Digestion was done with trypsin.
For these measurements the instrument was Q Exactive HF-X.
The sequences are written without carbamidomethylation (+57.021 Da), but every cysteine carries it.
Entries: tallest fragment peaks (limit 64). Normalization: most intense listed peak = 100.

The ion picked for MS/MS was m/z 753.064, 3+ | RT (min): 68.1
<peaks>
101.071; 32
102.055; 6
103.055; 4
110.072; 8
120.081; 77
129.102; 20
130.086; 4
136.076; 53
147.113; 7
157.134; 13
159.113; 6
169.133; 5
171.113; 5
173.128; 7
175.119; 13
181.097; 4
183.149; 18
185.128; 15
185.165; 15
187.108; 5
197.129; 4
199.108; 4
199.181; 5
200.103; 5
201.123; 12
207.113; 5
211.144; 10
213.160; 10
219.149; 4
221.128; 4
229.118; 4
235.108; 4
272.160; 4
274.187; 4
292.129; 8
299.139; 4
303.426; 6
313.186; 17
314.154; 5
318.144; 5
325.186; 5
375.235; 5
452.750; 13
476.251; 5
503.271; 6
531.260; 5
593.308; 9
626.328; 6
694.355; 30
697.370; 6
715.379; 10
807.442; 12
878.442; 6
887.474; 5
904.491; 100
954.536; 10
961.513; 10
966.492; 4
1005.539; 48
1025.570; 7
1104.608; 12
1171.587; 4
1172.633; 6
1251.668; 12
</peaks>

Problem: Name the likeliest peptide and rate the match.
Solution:
  ALQMSLAYQFVTPLTSMTVR	near certain

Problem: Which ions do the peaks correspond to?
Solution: {"175.119": "y1", "274.187": "y2", "375.235": "y3", "593.308": "y5", "694.355": "y6", "807.442": "y7", "904.491": "y8", "452.750": "y8^2+", "1005.539": "y9", "503.271": "y9^2+", "1104.608": "y10", "1251.668": "y11", "185.128": "b2", "313.186": "b3", "531.260": "b5", "715.379": "b7", "878.442": "b8", "887.474": "y8-17", "626.328": "b6-18", "697.370": "b7-18", "157.134": "a2", "171.113": "int. TP-28", "173.128": "int. SL-28", "181.097": "int. TP-18", "183.149": "int. PL-28", "199.108": "int. TP", "201.123": "int. SL", "207.113": "int. AY-28", "211.144": "int. PL", "235.108": "int. AY", "272.160": "int. SLA", "292.129": "int. YQ", "476.251": "int. LAYQ", "101.071": "imm. Q", "120.081": "imm. F", "136.076": "imm. Y"}

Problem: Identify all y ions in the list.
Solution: y1, y2, y3, y5, y6, y7, y8, y9, y10 and y11.